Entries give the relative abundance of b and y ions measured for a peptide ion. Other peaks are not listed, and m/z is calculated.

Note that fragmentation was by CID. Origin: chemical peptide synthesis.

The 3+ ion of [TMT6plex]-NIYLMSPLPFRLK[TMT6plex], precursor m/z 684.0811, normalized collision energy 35
picco 797.4730: 100 <y11²⁺>
picco 854.0151: 53 <y12²⁺>
picco 733.4446: 50 <b4>
picco 620.3605: 42 <b3>
picco 344.2131: 34 <b1>
picco 593.8791: 34 <y8²⁺>
picco 659.3994: 33 <y9²⁺>
picco 457.2972: 30 <b2>
picco 951.5171: 30 <b6>
picco 781.4418: 26 <b11²⁺>
picco 864.4851: 25 <b5>
picco 889.5821: 25 <y5>
picco 489.3598: 24 <y2>
picco 550.3631: 21 <y7²⁺>
picco 1099.7189: 21 <y7>
picco 376.2757: 20 <y1>
picco 715.9414: 20 <y10²⁺>
picco 1161.6539: 16 <b8>
picco 445.2947: 12 <y5²⁺>
picco 1186.7510: 12 <y8>
picco 837.9838: 10 <b12²⁺>
picco 1317.7914: 7 <y9>
picco 501.8367: 3 <y6²⁺>
picco 645.4609: 3 <y3>
picco 792.5293: 3 <y4>
picco 1430.8755: 3 <y10>
picco 245.1835: 2 <y2²⁺>
picco 323.2341: 2 <y3²⁺>
picco 1002.6661: 2 <y6>
picco 1048.5698: 1 <b7>

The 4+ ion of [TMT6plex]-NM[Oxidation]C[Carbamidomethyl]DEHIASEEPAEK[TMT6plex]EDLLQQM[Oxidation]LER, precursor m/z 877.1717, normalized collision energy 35
picco 1181.0939: 100 <y18²⁺>
picco 516.7075: 69 <b6²⁺>
picco 973.0167: 56 <y14²⁺>
picco 1145.4917: 43 <b7>
picco 781.3267: 41 <b11²⁺>
picco 573.2495: 36 <b7²⁺>
picco 766.3062: 31 <b4>
picco 1237.6360: 25 <y19²⁺>
picco 914.1269: 21 <y21³⁺>
picco 1037.5381: 20 <y15²⁺>
picco 608.7681: 18 <b8²⁺>
picco 895.3487: 16 <b5>
picco 1102.0593: 16 <y16²⁺>
picco 820.3982: 13 <y6>
picco 716.8054: 8 <b10²⁺>
picco 782.3645: 8 <b16³⁺>
picco 858.4015: 8 <b18³⁺>
picco 896.0962: 8 <b19³⁺>
picco 1046.5663: 8 <y8>
picco 824.4505: 7 <y11²⁺>
picco 1005.8127: 7 <y23³⁺>
picco 652.2841: 5 <b9²⁺>
picco 1032.4076: 5 <b6>
picco 1111.1893: 5 <b24³⁺>
picco 564.2810: 3 <y4>
picco 649.0136: 3 <y14³⁺>
picco 820.7068: 3 <b17³⁺>
picco 933.4822: 3 <y7>
picco 938.7824: 3 <b20³⁺>
picco 1068.1750: 3 <b23³⁺>
picco 1173.0431: 3 <b16²⁺>
picco 692.3396: 2 <y5>
picco 735.0420: 2 <y16³⁺>
picco 739.3503: 2 <b15³⁺>
picco 825.4264: 2 <y19³⁺>
picco 865.3716: 2 <b13²⁺>
picco 981.4686: 2 <b21³⁺>
picco 1030.4803: 2 <b22³⁺>

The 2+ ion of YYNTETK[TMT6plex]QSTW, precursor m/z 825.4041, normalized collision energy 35
picco 979.5410: 100 <y6>
picco 723.3591: 95 <b10²⁺>
picco 1129.5728: 90 <b7>
picco 1257.6312: 51 <b8>
picco 878.4933: 42 <y5>
picco 1344.6633: 29 <b9>
picco 1108.5836: 27 <y7>
picco 521.2354: 25 <y4>
picco 662.3408: 24 <y9²⁺>
picco 671.2672: 24 <b5>
picco 629.3193: 22 <b8²⁺>
picco 1209.6312: 22 <y8>
picco 306.1448: 20 <y2>
picco 672.8353: 19 <b9²⁺>
picco 441.1768: 15 <b3>
picco 542.2245: 15 <b4>
picco 743.8724: 15 <y10²⁺>
picco 1323.6742: 12 <y9>
picco 393.1768: 10 <y3>
picco 327.1339: 8 <b2>
picco 772.3148: 8 <b6>
picco 605.3193: 5 <y8²⁺>
picco 490.2741: 3 <y6²⁺>
picco 554.7955: 3 <y7²⁺>
picco 565.2900: 3 <b7²⁺>
picco 1445.7109: 3 <b10>